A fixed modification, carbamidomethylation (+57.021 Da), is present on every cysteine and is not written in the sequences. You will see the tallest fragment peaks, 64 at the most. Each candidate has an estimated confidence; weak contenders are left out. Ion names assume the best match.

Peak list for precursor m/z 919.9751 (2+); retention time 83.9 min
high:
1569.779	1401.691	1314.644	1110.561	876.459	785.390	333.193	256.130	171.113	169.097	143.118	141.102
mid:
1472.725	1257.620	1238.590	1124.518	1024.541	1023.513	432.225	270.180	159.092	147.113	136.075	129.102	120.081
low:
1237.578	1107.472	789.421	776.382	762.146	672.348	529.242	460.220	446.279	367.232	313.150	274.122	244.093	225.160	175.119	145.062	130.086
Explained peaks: 147.11 (y1) | 333.19 (y2) | 446.28 (y3) | 789.42 (y6) | 876.46 (y7) | 1023.51 (y8) | 1110.56 (y9) | 1257.62 (y10) | 1314.64 (y11) | 1401.69 (y12) | 1472.73 (y13) | 1569.78 (y14) | 785.39 (y14 2+) | 171.11 (b2) | 270.18 (b3) | 367.23 (b4) | 129.10 (y1-H2O) | 130.09 (y1-NH3) | 776.38 (y14-H2O 2+) | 143.12 (a2) | 141.10 (int. PA-CO) | 145.06 (int. SG) | 169.10 (int. PA) | 256.13 (int. PAS) | 313.15 (int. PASG) | 460.22 (int. PASGF) | 120.08 (imm. F) | 159.09 (imm. W)
Top hit: AVVPASGFSFSSQQIWK
ID confidence: high
Formula: C86H127N21O24
Theoretical neutral mass: 1837.9363 Da
Cleavages seen: 13 of 16
Source protein: GB1/RHD3-type G domain-containing protein (A0A3Q7FU49)
Location: 301-317
Taxon: Solanum lycopersicum
Precursor neutral mass: 1837.936 Da

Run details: Sample origin: Solanum lycopersicum. Sample details: strain: Micro-Tom; material: stamens from 10 mm floral buds. Enzymatic digestion was performed using trypsin. Instrument = Q Exactive.